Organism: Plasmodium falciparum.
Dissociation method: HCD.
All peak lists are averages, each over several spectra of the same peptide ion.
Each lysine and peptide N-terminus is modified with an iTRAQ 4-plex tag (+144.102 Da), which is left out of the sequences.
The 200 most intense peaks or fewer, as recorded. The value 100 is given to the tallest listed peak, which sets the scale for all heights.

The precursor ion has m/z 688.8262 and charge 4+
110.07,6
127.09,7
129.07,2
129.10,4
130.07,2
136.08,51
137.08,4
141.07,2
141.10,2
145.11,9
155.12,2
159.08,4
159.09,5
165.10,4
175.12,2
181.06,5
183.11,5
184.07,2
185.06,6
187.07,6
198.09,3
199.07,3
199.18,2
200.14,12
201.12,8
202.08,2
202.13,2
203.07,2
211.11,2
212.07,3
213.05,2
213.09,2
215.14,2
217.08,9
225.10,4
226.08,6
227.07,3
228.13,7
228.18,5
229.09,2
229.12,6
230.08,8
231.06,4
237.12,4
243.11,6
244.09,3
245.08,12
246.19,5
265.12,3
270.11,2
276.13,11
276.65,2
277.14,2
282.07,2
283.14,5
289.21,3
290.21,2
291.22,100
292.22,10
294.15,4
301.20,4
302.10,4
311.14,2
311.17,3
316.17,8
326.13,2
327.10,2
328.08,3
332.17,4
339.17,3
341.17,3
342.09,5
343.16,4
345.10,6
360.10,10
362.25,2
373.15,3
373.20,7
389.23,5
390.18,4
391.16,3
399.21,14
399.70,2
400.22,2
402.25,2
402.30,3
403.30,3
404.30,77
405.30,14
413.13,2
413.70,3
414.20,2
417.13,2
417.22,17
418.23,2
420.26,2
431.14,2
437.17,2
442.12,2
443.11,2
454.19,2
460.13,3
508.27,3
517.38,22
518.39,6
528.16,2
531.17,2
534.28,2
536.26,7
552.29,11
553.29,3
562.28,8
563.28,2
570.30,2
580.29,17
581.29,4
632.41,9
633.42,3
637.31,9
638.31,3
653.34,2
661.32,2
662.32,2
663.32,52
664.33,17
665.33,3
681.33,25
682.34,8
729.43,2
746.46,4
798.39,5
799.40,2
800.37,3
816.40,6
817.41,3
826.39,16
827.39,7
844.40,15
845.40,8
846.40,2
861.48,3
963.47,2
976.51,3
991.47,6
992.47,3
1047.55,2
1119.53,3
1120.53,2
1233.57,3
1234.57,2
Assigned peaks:
y1: 291.22
y2: 404.30
y3: 517.38
y4: 632.41
y5: 746.46
y6: 861.48
y7: 976.51
y8: 1047.55
b1: 202.13
b2: 316.17
b3: 417.22
b4: 580.29
b5: 681.33
b6: 844.40
b7: 991.47
b8: 1119.53
b9: 1233.57
y5-NH3: 729.43
y10-H2O++: 637.31
b3-H2O: 399.21
b4-H2O: 562.28
b5-H2O: 663.32
b6-H2O: 826.39
a3: 389.23
a4: 552.29
a5: 653.34
a6: 816.40
a7: 963.47
DA-CO internal: 159.08
DA internal: 187.07
NI-CO internal: 200.14
ID-CO internal: 201.12
DN-CO internal: 202.08
DD-CO internal: 203.07
DE-CO internal: 217.08
DE-H2O internal: 227.07
NI internal: 228.13
ID internal: 229.12
DN internal: 230.08
DD internal: 231.06
TY-CO internal: 237.12
QN internal: 243.11
DE internal: 245.08
TY internal: 265.12
FQ internal: 276.13
YF-CO internal: 283.14
DAD internal: 302.10
YF internal: 311.14
DED-H2O internal: 342.09
NID internal: 343.16
DDN internal: 345.10
DED internal: 360.10
FQN internal: 390.18
DADD internal: 417.13
DEDA internal: 431.14
DDND internal: 460.13
imm(Y): 136.08
cleaved tag: 145.11
imm(Y) isotope: 137.08
FQ internal isotope: 277.14
y1 isotope: 292.22
b3-H2O isotope: 400.22
y2 isotope: 405.30
b3 isotope: 418.23
y3 isotope: 518.39
a4 isotope: 553.29
b4-H2O isotope: 563.28
b4 isotope: 581.29
y4 isotope: 633.42
b5-H2O isotope: 664.33
b5-H2O 2nd isotope: 665.33
b5 isotope: 682.34
a6 isotope: 817.41
b6-H2O isotope: 827.39
b6 isotope: 845.40
b6 2nd isotope: 846.40
b7 isotope: 992.47
b8 isotope: 1120.53
b9 isotope: 1234.57
Best candidate: GNTYTYFQNIDEDADDNDLLK
Match confidence: 99%
Modifications: only the fixed ones; Molecular formula: C114[13C]6H178N28[15N]2O44; Matched intensity: 78%; Stretches of unproven order: I10-D13